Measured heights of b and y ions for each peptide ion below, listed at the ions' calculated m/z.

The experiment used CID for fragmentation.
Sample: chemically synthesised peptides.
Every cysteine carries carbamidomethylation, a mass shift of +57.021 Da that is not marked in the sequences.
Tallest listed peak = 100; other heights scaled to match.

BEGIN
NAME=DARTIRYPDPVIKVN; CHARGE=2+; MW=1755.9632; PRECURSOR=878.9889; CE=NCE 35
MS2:
343.172:3 b3 | 360.224:3 y3 | 441.258:1 y8(2+) | 444.220:1 b4
473.308:3 y4 | 487.264:4 b8(2+) | 544.778:17 b9(2+) | 557.304:1 b5
572.377:1 y5 | 593.304:1 b10(2+) | 642.838:4 b11(2+) | 657.382:2 y11(2+)
669.429:52 y6 | 699.380:5 b12(2+) | 707.906:4 y12(2+) | 713.405:4 b6
763.428:18 b13(2+) | 784.456:3 y7 | 785.957:6 y13(2+) | 812.962:79 b14(2+)
821.475:63 y14(2+) | 881.509:1 y8 | 973.521:14 b8 | 1044.572:4 y9
1088.548:100 b9 | 1185.601:1 b10 | 1200.674:1 y10 | 1284.670:2 b11
1313.758:1 y11 | 1397.754:4 b12 | 1414.805:3 y12 | 1525.849:1 b13
1641.943:1 y14
END

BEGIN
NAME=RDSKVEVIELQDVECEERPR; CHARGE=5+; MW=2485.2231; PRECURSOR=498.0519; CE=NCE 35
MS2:
143.429:1 y3(3+) | 175.119:1 y1 | 180.087:1 b3(2+) | 239.129:22 b6(3+)
244.135:3 b4(2+) | 272.135:1 b2 | 272.152:1 b7(3+) | 272.172:1 y2
279.161:1 y4(2+) | 282.801:1 y6(3+) | 309.847:1 b8(3+) | 343.683:3 y5(2+)
358.190:2 b6(2+) | 359.167:7 b3 | 390.556:10 b10(3+) | 397.180:15 y9(3+)
407.725:6 b7(2+) | 423.698:9 y6(2+) | 428.273:4 y3 | 433.242:52 b11(3+)
439.867:22 y10(3+) | 464.267:14 b8(2+) | 471.584:16 b12(3+) | 487.262:5 b4
488.219:50 y7(2+) | 504.607:1 b13(3+) | 528.788:78 b9(2+) | 537.753:30 y8(2+)
557.315:1 y4 | 558.270:1 y13(3+) | 585.330:58 b10(2+) | 586.331:19 b5
591.293:1 y14(3+) | 595.267:100 y9(2+) | 600.965:1 b15(3+) | 634.307:1 y15(3+)
643.979:1 b16(3+) | 649.359:15 b11(2+) | 659.296:22 y10(2+) | 667.330:1 y16(3+)
686.993:1 b17(3+) | 706.873:32 b12(2+) | 715.838:1 y11(2+) | 739.027:1 b18(3+)
739.039:1 y18(3+) | 756.407:1 b13(2+) | 771.378:1 b19(3+) | 777.381:1 y19(3+)
780.360:1 y12(2+) | 814.442:1 b7 | 900.943:1 b15(2+) | 927.526:1 b8
1056.568:1 b9 | 1169.652:1 b10
END

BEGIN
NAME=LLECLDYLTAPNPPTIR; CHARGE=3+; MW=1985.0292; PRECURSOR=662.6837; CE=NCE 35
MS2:
195.129:2 y3(2+) | 227.175:8 b2 | 288.203:8 y2 | 292.182:15 y5(2+)
349.203:2 y6(2+) | 356.218:4 b3 | 389.251:50 y3 | 397.730:100 y7(2+)
433.248:16 y8(2+) | 483.772:3 y9(2+) | 486.303:6 y4 | 516.249:11 b4
540.314:13 y10(2+) | 583.356:63 y5 | 621.846:9 y11(2+) | 629.333:11 b5
679.359:6 y12(2+) | 697.399:10 y6 | 744.360:11 b6 | 794.452:83 y7
815.917:11 y14(2+) | 865.489:12 y8 | 880.438:47 y15(2+) | 907.423:23 b7
936.980:8 y16(2+) | 966.537:13 y9 | 1020.507:14 b8 | 1079.621:3 y10
1121.555:7 b9 | 1192.592:34 b10 | 1242.684:1 y11 | 1289.645:1 b11
1403.688:3 b12
END

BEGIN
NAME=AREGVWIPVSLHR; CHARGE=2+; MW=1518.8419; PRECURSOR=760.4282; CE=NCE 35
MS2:
228.146:4 b2 | 312.178:3 y2 | 350.182:1 b6(2+) | 357.188:6 b3
411.253:1 y7(2+) | 414.210:6 b4 | 425.262:5 y3 | 455.251:3 b8(2+)
504.293:2 y8(2+) | 512.294:9 y4 | 513.278:6 b5 | 548.301:5 b10(2+)
582.338:4 y10(2+) | 604.843:4 b11(2+) | 611.362:8 y5 | 646.859:6 y11(2+)
673.372:13 b12(2+) | 699.357:15 b6 | 708.415:100 y6 | 812.441:48 b7
821.499:22 y7 | 909.494:5 b8 | 1007.578:42 y8 | 1008.562:29 b9
1095.595:12 b10 | 1106.647:6 y9 | 1163.668:24 y10 | 1208.679:26 b11
1292.711:24 y11 | 1345.738:60 b12
END

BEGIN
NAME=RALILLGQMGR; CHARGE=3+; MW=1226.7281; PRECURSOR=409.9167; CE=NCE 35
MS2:
171.118:1 b3(2+) | 175.119:2 y1 | 182.094:1 y3(2+) | 227.660:2 b4(2+)
228.146:1 b2 | 232.140:21 y2 | 246.123:6 y4(2+) | 274.634:24 y5(2+)
284.202:13 b5(2+) | 331.176:48 y6(2+) | 340.745:66 b6(2+) | 341.230:27 b3
363.181:23 y3 | 369.255:49 b7(2+) | 387.718:8 y7(2+) | 433.285:14 b8(2+)
444.260:1 y8(2+) | 454.314:23 b4 | 491.239:33 y4 | 498.805:29 b9(2+)
500.802:1 y9(2+) | 527.315:2 b10(2+) | 536.321:3 y10(2+) | 548.261:100 y5
567.398:90 b5 | 661.345:15 y6 | 680.482:24 b6 | 737.503:3 b7
774.429:1 y7 | 865.562:2 b8
END

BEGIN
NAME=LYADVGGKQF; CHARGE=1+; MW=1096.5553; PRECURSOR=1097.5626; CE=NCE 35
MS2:
348.192:1 b3 | 422.240:5 y3 | 463.219:5 b4 | 479.261:7 y4
536.283:23 y5 | 562.287:17 b5 | 619.309:8 b6 | 635.351:30 y6
676.330:13 b7 | 750.378:14 y7 | 804.425:48 b8 | 821.415:25 y8
932.484:100 b9 | 984.479:3 y9
END